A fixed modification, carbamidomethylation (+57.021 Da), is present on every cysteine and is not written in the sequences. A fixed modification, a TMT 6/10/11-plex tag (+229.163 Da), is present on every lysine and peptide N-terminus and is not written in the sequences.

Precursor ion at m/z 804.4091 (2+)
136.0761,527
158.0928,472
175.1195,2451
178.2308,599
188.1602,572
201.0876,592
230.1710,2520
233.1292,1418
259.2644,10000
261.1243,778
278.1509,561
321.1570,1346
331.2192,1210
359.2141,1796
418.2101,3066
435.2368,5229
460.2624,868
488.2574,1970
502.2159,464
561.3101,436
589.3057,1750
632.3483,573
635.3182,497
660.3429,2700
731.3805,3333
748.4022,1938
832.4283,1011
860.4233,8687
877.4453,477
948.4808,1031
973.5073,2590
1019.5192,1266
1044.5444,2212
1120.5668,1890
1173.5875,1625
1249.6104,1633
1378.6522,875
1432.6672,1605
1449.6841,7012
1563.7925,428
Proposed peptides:
1. EETAAEIAEPYR	99%
Formula: C67[13C]4H111N16[15N]O25 | Backbone bonds with an ion: 10 of 11 | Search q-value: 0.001 | Protein match: Uncharacterized protein YqfX (yqfX, P54481) | Residues: 35-46 | Species: Bacillus subtilis | Neutral mass: 1606.804 Da | Order not fixed by the main ion series: P10-Y11
Peak assignments: 136.0761 (Y immonium) | 158.0928 (y_1-NH3) | 175.1195 (y_1) | 201.0876 (int AE) | 230.1710 (intact tag) | 233.1292 (int PY-CO) | 261.1243 (int PY) | 321.1570 (y_2-NH3) | 331.2192 (a_1) | 359.2141 (b_1) | 418.2101 (y_3-NH3) | 435.2368 (y_3) | 460.2624 (a_2) | 488.2574 (b_2) | 561.3101 (a_3) | 589.3057 (b_3) | 632.3483 (a_4) | 635.3182 (y_5) | 660.3429 (b_4) | 731.3805 (b_5) | 748.4022 (y_6) | 832.4283 (a_6) | 860.4233 (b_6) | 877.4453 (y_7) | 948.4808 (y_8) | 973.5073 (b_7) | 1019.5192 (y_9) | 1044.5444 (b_8) | 1120.5668 (y_10) | 1173.5875 (b_9) | 1249.6104 (y_11)

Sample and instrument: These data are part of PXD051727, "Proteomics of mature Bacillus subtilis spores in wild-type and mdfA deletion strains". The biological source of the sample is Bacillus subtilis PY79. Sample details: strain: PY79; material: mature spores; extract: high pH reversed-phase peptide fraction; fraction: 1. Proteins were cut into peptides with trypsin. Acquisition was done on Orbitrap Fusion.